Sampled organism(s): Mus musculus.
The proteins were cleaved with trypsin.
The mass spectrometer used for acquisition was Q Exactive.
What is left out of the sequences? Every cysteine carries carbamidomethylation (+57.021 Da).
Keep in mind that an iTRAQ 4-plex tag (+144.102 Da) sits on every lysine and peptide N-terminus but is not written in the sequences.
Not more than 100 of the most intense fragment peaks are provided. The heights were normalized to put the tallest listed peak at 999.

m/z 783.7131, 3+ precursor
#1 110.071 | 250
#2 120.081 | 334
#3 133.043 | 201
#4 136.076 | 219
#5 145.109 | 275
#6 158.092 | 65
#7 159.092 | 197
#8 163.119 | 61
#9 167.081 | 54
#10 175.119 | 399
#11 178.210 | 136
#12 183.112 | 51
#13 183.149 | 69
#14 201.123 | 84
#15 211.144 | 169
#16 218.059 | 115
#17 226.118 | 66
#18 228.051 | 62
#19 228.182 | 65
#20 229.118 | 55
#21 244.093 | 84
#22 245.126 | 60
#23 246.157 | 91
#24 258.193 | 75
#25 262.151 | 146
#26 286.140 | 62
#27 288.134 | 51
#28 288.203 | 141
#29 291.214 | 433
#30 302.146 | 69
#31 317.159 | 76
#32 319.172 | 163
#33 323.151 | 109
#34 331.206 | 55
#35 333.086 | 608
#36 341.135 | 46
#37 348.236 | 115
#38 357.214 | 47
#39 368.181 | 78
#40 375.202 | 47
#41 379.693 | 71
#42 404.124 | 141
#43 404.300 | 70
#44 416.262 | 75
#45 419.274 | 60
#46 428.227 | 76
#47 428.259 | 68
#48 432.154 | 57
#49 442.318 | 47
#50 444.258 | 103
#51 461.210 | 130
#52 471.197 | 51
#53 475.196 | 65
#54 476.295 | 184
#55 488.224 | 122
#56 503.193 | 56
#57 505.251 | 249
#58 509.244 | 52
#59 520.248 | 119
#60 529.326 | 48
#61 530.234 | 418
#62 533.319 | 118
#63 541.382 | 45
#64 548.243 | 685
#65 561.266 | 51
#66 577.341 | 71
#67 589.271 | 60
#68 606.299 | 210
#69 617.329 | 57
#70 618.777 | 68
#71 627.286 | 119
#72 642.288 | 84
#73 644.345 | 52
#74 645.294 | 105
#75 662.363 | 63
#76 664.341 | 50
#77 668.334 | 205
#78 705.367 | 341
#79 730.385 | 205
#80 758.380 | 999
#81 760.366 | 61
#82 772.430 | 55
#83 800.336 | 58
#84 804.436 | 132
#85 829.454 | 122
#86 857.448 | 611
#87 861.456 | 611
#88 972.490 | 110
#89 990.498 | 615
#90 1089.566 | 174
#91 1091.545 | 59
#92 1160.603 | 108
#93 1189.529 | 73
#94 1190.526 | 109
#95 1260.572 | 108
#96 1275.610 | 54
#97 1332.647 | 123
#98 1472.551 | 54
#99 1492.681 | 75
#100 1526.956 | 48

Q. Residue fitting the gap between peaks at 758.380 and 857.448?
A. The residue matching the gap of 99.068 is valine (V), residue mass 99.068.

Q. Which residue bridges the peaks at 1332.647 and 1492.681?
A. Peak-to-peak difference 160.034; matches cysteine (C) with carbamidomethylation, residue mass 160.031.

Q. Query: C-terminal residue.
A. Arginine, R.

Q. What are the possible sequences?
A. {"GDSGSPLVCGDAVEGVVTWGSR": "99%"}

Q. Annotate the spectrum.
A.
  758.38 b7
  548.24 b5
  990.50 y9
  857.45 b8
  861.46 y8
  333.09 CGD internal
  530.23 b5-H2O
  175.12 y1
  705.37 y6
  145.11 cleaved tag
  505.25 y4
  606.30 y5
  730.39 a7
  133.04 imm. C(cam)
  159.09 imm. W
  1089.57 y10
  211.14 PL internal
  319.17 y3
  262.15 y2
  404.12 CGDA internal
  804.44 y7
  461.21 b4
  1332.65 y13
  488.22 y4-NH3
  829.45 a8
  520.25 a5
  627.29 b6-H2O
  218.06 CG internal
  972.49 y9-H2O
  1260.57 b12
  1160.60 y11
  645.29 b6
  201.12 VT internal
  244.09 GDA internal
  642.29 PLVCGD internal
  317.16 b2
  1492.68 y14
  1189.53 b11
  302.15 y3-NH3
  183.15 PL-CO internal
  158.09 y1-NH3
  286.14 DAV internal
  589.27 y5-NH3
  245.13 y2-NH3
  432.15 VCGD internal
  229.12 VE internal
  288.13 TW internal
  183.11 VT-H2O internal
  357.21 GVVT internal

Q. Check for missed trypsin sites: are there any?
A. Zero missed sites.

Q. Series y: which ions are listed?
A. y1, y2, y3, y4, y5, y6, y7, y8, y9, y10, y11, y13 and y14.

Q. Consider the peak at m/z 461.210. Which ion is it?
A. m/z 461.210 is b4: the first 4 residues (GDSG), charge 1+.

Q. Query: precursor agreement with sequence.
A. The error is -0.6 ppm relative to the theoretical m/z of 783.7136.